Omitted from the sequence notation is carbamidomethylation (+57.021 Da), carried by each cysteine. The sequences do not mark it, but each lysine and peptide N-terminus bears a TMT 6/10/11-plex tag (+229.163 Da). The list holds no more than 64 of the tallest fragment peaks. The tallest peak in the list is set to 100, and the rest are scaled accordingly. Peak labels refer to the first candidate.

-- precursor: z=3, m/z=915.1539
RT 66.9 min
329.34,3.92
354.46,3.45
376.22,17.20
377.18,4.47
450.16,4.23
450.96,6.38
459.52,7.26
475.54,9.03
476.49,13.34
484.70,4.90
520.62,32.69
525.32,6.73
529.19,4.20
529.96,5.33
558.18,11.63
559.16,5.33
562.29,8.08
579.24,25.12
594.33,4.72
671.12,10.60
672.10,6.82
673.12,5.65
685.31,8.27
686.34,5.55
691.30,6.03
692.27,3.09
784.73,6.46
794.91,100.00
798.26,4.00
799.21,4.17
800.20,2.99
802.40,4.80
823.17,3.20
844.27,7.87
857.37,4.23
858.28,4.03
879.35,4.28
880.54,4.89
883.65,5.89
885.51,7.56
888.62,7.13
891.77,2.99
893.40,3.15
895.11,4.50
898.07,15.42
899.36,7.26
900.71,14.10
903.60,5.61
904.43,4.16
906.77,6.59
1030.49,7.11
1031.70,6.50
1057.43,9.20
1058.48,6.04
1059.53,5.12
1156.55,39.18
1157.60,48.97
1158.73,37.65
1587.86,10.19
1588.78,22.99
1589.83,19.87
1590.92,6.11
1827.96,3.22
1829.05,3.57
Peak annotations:
* 376.22 = y1 +K
* 475.54 = y2 +V
* 562.29 = y3 +S
* 691.30 = y4 +E
* 1030.49 = y7 +LPE
* 1587.86 = y12
* 879.35 = y14(2+) +AV
* 329.34 = b1 +V
* 525.32 = b3 +PV
* 685.31 = b4 +C
* 798.26 = b5 +L
* 1057.43 = b8 +TSA
* 1156.55 = b9 +V
* 857.37 = b14(2+)
* 802.40 = y5-18
* 377.18 = y1+i
* 692.27 = y4+i
* 1058.48 = b8+i
Proposed peptide: VPVCLTSAVPDCGQLPEESVK
Est. probability: 99%
Next best: none close
Chemical formula: C113[13C]8H201N27[15N]2O38S2; Monoisotopic mass: 2742.4338 Da; Error: +2.2 ppm; Cleavages seen: 12 of 20; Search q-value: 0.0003; Protein: Cell adhesion molecule-related/down-regulated by oncogenes (CDON, Q4KMG0); Protein positions: 1157-1177; Taxon: Homo sapiens; Neutral mass: 2742.440 Da

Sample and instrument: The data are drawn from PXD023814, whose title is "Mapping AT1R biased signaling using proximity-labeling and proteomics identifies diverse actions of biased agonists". Sampled organism(s): Homo sapiens. The sample: material: cells (streptavidin-enriched proximity-labeled proteins); genotype: doxycycline-inducible AT1R-APEX overexpression; extract: biotin-streptavidin enrichment; method: TMT multiplexed labeling, Orbitrap. The digesting enzyme was trypsin. Peptides were fragmented with CID. Fragment masses are of low resolution, good to about 0.5 m/z.